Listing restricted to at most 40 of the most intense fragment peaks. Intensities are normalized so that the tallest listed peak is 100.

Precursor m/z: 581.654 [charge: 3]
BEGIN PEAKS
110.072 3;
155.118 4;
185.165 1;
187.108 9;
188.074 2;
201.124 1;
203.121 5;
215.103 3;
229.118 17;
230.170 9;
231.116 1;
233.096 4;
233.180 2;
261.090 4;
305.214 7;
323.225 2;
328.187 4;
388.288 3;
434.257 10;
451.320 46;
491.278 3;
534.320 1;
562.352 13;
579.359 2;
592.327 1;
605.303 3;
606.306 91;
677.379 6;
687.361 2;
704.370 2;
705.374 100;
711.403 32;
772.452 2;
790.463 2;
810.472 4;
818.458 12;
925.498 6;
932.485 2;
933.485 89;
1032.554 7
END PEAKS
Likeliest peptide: [TMTpro]-EGDVIDVMEK[TMTpro]
Match confidence: secure
PTMs: a TMTpro tag on the N-terminus and a TMTpro tag on K10 | Molecular formula: C63[13C]14H129N13[15N]4O25S | Calculated mass: 1741.9417 Da | Intensity explained: 92% | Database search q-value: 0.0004 | Species: Python bivittatus | Neutral mass: 1741.940 Da | Order taken from the database: M8-E9
Fragment assignments: 705.37 (b4+); 606.31 (b3+); 933.49 (b6+); 451.32 (y1+); 711.40 (y3+); 229.12 (ID internal); 562.35 (y2-H2O+); 818.46 (b5+); 434.26 (b1+); 187.11 (DV-CO internal); 305.21 (tag ion); 1032.55 (b7+); 925.50 (y5+); 677.38 (a4+); 203.12 (VM-CO internal); 810.47 (y4+); 261.09 (ME internal); 233.10 (ME-CO internal); 328.19 (DVI internal); 215.10 (DV internal); 491.28 (b2+); 687.36 (b4-H2O+); 790.46 (a5+); 231.12 (VM internal); 201.12 (ID-CO internal)

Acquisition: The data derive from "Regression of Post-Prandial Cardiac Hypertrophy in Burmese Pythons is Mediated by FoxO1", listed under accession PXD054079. Sample species: Python bivittatus. Proteins were subjected to digestion with trypsin. Acquired on Q Exactive HF-X. The software merged each recognised isotope cluster into one peak at charge 1.